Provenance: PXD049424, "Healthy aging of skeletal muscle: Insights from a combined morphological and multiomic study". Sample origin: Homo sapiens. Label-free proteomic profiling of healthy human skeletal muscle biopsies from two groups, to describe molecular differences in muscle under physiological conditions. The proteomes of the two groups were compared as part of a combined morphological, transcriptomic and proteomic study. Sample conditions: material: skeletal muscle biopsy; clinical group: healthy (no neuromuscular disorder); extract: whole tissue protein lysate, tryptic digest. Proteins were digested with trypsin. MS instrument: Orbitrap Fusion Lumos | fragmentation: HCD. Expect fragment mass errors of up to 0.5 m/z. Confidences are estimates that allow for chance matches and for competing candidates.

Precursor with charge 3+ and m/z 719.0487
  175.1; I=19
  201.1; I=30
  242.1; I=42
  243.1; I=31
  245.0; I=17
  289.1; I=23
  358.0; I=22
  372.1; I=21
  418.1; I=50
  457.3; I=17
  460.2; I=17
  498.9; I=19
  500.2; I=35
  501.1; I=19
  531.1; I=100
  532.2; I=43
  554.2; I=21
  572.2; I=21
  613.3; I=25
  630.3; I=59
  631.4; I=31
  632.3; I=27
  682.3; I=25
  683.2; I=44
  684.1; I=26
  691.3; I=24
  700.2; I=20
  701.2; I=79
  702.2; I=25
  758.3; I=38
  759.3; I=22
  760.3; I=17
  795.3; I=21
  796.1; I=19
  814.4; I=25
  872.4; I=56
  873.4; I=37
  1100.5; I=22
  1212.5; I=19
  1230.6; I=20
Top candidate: LQEEISLLEDLNQVIENR - 99%
Modifications: none; Calculated mass: 2154.1168 Da; Precursor mass error: +3.5 ppm; Share of listed intensity explained: 54%; Backbone bonds with an ion: 12 of 17; Organism: Homo sapiens; Neutral mass: 2154.124 Da; Cleavage: one end was not made by the enzyme; Order taken from the database: L1-Q2, L7-E9, D10-L11
Fragment ions: 175.1 (y1), 242.1 (b2), 289.1 (y2), 418.1 (y3), 500.2 (b4), 531.1 (y4), 532.2 (y4+i), 613.3 (b5), 630.3 (y5), 631.4 (y5+i), 682.3 (b6-H2O), 700.2 (b6), 758.3 (y6), 759.3 (y6+i), 795.3 (b7-H2O), 872.4 (y7), 873.4 (y7+i), 1100.5 (y9)